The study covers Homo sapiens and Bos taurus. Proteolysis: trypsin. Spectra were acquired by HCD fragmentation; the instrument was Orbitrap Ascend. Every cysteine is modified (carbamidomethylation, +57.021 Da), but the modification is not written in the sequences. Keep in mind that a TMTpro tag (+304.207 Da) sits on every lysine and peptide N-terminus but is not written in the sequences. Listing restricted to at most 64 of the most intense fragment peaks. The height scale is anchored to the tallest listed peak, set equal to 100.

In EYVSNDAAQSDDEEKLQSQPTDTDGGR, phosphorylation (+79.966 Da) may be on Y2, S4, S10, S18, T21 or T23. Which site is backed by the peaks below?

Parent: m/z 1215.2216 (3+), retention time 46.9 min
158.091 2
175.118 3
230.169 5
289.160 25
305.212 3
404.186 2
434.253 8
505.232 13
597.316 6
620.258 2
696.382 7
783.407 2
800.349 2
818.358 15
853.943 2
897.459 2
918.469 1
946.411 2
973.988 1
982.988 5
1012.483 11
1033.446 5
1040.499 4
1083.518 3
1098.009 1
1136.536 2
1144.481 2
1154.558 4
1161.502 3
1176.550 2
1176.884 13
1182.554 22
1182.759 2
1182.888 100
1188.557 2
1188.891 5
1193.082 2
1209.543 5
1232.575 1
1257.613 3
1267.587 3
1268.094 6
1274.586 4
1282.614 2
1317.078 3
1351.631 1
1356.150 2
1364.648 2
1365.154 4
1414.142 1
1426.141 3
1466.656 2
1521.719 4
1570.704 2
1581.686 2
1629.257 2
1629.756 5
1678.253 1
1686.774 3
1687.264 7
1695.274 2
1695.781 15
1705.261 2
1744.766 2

The modified residue is S10: EYVSNDAAQS(+79.97)DDEEKLQSQPTDTDGGR. Ion(s) b(6) at 1012.483, b(7) at 1083.518 and b(8) at 1154.558: match for S10, no match for S4. Looking at b(2) at 597.316, b(3) at 696.382 and b(6) at 1012.483, the match is with S10, not with Y2. Judged by y(15)²⁺ at 982.988, y(10) at 1033.446 and y(16)²⁺ at 1040.499, the fit is to S10 and not to S18.

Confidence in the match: 99%
Peak identities:
y(1): 175.118
y(3): 289.160
y(4): 404.186
y(5): 505.232
y(6): 620.258
y(8): 818.358
y(9): 946.411
y(10): 1033.446
y(11): 1161.502
y(12): 1274.586
y(13)²⁺: 853.943
y(14)²⁺: 918.469
y(15)²⁺: 982.988
y(16)²⁺: 1040.499
y(17)²⁺: 1098.009
b(1): 434.253
b(2): 597.316
b(3): 696.382
b(4): 783.407
b(5): 897.459
b(6): 1012.483
b(7): 1083.518
b(8): 1154.558
b(9): 1282.614
b(24)²⁺: 1678.253
y(1)-NH3: 158.091
y(8)-H2O: 800.349
y(11)-NH3: 1144.481
y(15)-H2O²⁺: 973.988
y(21)-H3PO4²⁺: 1267.587
b(8)-H2O: 1136.536
b(10)-H3PO4: 1351.631
b(11)-H3PO4: 1466.656
b(12)-H3PO4: 1581.686
b(16)-H3PO4²⁺: 1193.082
b(19)-H3PO4²⁺: 1364.648
b(24)-H3PO4²⁺: 1629.257
p-H3PO4³⁺: 1182.554
p-NH3³⁺: 1209.543
tag ion: 305.212
y(21)-H3PO4²⁺ M+1: 1268.094
b(19)-H3PO4²⁺ M+1: 1365.154
b(24)-H3PO4²⁺ M+1: 1629.756